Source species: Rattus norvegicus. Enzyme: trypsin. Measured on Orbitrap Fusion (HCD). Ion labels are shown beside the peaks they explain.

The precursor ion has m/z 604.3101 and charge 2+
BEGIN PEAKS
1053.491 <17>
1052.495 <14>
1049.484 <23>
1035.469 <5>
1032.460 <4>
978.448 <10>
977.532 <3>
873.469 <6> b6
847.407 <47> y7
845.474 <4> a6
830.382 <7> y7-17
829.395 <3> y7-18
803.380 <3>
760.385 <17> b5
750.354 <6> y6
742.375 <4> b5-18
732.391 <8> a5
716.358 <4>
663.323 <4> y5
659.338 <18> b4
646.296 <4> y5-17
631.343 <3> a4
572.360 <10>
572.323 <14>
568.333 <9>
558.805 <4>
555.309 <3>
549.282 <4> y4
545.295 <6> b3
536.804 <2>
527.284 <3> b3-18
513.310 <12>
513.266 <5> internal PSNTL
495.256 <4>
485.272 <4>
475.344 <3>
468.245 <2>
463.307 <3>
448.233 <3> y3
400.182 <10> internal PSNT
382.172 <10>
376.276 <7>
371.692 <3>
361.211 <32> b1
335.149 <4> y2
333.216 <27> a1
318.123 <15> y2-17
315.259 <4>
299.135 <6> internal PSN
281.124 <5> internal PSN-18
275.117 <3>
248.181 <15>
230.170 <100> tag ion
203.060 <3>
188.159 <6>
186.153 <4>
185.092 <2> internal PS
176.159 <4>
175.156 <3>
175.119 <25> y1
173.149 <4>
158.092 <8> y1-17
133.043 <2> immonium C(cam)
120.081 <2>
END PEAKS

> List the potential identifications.
[TMT6plex]-MPSNTLC[Carbamidomethyl]R
Confidence: very strong

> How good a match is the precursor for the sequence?
The calculated value is m/z 604.3099, and the resulting error is +0.4 ppm.

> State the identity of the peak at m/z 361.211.
That peak, m/z 361.211, is b1: the first residue (M), charge 1+.

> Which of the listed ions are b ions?
b1, b3, b4, b5 and b6.

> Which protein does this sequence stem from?
GRB2-associated-binding protein 2 (Gab2, Q9EQH1), residues 294 to 301.